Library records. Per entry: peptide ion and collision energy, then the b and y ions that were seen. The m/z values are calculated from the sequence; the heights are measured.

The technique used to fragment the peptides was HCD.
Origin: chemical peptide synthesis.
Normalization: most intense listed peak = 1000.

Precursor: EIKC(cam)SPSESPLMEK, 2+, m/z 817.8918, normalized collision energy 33
(147.113, 210) "y(1)",(243.134, 80) "b(2)",(276.155, 240) "y(2)",(371.229, 60) "b(3)",
(407.196, 320) "y(3)",(509.250, 80) "y(9)^2",(509.729, 20) "b(9)^2",(520.280, 70) "y(4)",
(531.260, 250) "b(4)",(552.766, 10) "y(10)^2",(558.255, 80) "b(10)^2",(614.798, 30) "b(11)^2",
(617.333, 740) "y(5)",(632.781, 30) "y(11)^2",(680.318, 20) "b(12)^2",(696.828, 680) "y(12)^2",
(704.365, 330) "y(6)",(715.344, 30) "b(6)",(753.371, 110) "y(13)^2",(833.407, 90) "y(7)",
(920.439, 130) "y(8)",(931.419, 20) "b(8)",(1017.492, 1000) "y(9)",(1104.524, 660) "y(10)",
(1228.588, 50) "b(11)",(1264.555, 660) "y(11)",(1359.628, 20) "b(12)",(1392.650, 140) "y(12)",
(1488.671, 20) "b(13)"

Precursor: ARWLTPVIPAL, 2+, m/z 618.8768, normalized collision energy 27
(203.139, 20) "y(2)",(300.192, 760) "y(3)",(363.208, 20) "b(6)^2",(412.742, 20) "b(7)^2",
(413.276, 30) "y(4)",(469.285, 30) "b(8)^2",(517.811, 50) "b(9)^2",(609.397, 20) "y(6)",
(628.357, 40) "b(5)",(824.478, 140) "b(7)",(937.562, 1000) "b(8)",(1105.652, 20) "b(10)"

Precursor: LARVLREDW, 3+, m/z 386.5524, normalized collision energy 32
(185.128, 30) "b(2)",(205.097, 90) "y(1)",(320.124, 30) "y(2)",(341.230, 80) "b(3)",
(355.245, 140) "b(6)^2",(419.767, 70) "b(7)^2",(440.298, 100) "b(4)",(477.280, 470) "b(8)^2",
(487.264, 70) "y(7)^2",(522.783, 1000) "y(8)^2",(553.382, 40) "b(5)",(605.268, 70) "y(4)",
(718.352, 80) "y(5)",(817.420, 100) "y(6)"

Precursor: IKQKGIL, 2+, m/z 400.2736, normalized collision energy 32
(132.102, 650) "y(1)",(242.186, 190) "b(2)",(245.186, 70) "y(2)",(278.184, 70) "b(5)^2",
(334.726, 100) "b(6)^2",(343.732, 730) "y(6)^2",(370.245, 150) "b(3)",(430.302, 580) "y(4)",
(498.340, 60) "b(4)",(555.361, 740) "b(5)",(558.361, 510) "y(5)",(668.445, 200) "b(6)",
(686.456, 1000) "y(6)"

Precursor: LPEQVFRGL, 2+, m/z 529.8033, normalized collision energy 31
(211.144, 70) "b(2)",(340.187, 30) "b(3)",(345.224, 40) "y(3)",(435.745, 20) "b(7)^2",
(464.256, 50) "b(8)^2",(468.245, 30) "b(4)",(473.261, 1000) "y(8)^2",(492.293, 120) "y(4)",
(567.314, 20) "b(5)",(591.361, 140) "y(5)",(719.420, 220) "y(6)",(848.462, 250) "y(7)",
(945.515, 120) "y(8)"